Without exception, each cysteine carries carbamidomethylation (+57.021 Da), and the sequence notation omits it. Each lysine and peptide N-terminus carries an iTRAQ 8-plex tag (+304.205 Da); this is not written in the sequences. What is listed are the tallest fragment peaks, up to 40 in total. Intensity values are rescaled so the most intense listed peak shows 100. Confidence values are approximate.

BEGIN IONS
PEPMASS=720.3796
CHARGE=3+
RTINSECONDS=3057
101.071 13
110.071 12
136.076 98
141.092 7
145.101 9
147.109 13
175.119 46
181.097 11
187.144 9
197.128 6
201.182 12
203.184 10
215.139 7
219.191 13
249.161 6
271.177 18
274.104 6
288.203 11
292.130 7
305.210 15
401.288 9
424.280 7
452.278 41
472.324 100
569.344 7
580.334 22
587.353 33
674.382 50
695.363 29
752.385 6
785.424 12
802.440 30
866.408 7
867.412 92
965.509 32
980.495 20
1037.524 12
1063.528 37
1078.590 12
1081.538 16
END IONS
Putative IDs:
#1 FQDGDLTLYQSN[Deamidated]AILR (0.99)
Elemental formula: C89[13C]7H151N24[15N]O31 | Precursor mass error: -2.0 ppm | Bonds covered: 15 of 15 | Measured neutral mass: 2158.117 Da
Labelled peaks:
101.071: imm. Q
136.076: imm. Y
175.119: y1
187.144: internal-LT-28
197.128: internal-LT-18
215.139: internal-LT
271.177: y2-17
274.104: internal-SN[Deamidated]A
288.203: y2
292.130: internal-YQ
305.210: tag ion
401.288: y3
424.280: a1
452.278: b1
472.324: y4
580.334: b2
587.353: y5
674.382: y6
695.363: b3
752.385: b4
785.424: y7-17
802.440: y7
867.412: b5
965.509: y8
980.495: b6
1063.528: b7-18
1078.590: y9
1081.538: b7

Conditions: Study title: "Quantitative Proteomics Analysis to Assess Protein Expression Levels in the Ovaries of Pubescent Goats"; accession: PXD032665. Species of origin: Capra hircus. Conditions of this sample: strain: Anhui white goat; material: ovary; itraq mix: prepubertal and pubertal ovaries. The protease used was trypsin. Instrument: Q Exactive HF.